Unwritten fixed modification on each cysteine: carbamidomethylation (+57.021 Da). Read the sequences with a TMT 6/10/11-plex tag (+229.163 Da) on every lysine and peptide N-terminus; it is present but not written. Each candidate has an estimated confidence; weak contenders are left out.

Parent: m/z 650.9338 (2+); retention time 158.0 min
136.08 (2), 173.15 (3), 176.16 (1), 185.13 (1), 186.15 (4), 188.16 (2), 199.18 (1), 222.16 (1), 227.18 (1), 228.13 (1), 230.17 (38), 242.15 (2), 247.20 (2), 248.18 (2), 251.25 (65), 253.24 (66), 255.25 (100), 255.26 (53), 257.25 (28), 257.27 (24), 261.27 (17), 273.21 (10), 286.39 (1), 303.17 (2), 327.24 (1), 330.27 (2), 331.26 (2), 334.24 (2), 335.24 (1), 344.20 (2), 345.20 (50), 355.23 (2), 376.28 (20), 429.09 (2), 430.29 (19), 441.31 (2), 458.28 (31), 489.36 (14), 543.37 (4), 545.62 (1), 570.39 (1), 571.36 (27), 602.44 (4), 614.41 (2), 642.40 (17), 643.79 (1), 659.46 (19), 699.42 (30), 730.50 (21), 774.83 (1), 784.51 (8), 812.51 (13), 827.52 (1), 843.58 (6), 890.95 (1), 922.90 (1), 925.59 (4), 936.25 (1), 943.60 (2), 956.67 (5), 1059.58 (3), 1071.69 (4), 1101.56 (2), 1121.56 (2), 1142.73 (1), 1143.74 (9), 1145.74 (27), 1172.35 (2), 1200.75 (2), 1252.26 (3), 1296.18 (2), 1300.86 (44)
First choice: DLLAGLLK (high)
Molecular formula: C55[13C]8H111N11[15N]2O15; Monoisotopic mass: 1299.8532 Da; Precursor error: -0.1 ppm; Share of listed intensity explained: 45%; Bonds covered: 7 of 7; Protein match: non-specific serine/threonine protein kinase (A0A3Q2DB85)
Assigned peaks: [(230.17, "tag ion"), (242.15, "internal LAG"), (345.20, "b(1)"), (355.23, "internal LLAG"), (376.28, "y(1)"), (430.29, "a(2)"), (458.28, "b(2)"), (489.36, "y(2)"), (543.37, "a(3)"), (571.36, "b(3)"), (602.44, "y(3)"), (614.41, "a(4)"), (642.40, "b(4)"), (659.46, "y(4)"), (699.42, "b(5)"), (730.50, "y(5)"), (784.51, "a(6)"), (812.51, "b(6)"), (843.58, "y(6)"), (925.59, "b(7)"), (956.67, "y(7)"), (1300.86, "precursor")]

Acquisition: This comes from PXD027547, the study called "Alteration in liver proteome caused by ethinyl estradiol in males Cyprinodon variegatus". Sample source (organism): Cyprinodon variegatus. Sample details: run type: fraction series; material: liver; sex: male; TMT mix: 5 ethinyl estradiol 100 ng/L pools and 5 solvent control (DMSO) pools; time: 7 days exposure. Protease for the digest: trypsin. MS instrument: LTQ Orbitrap Elite.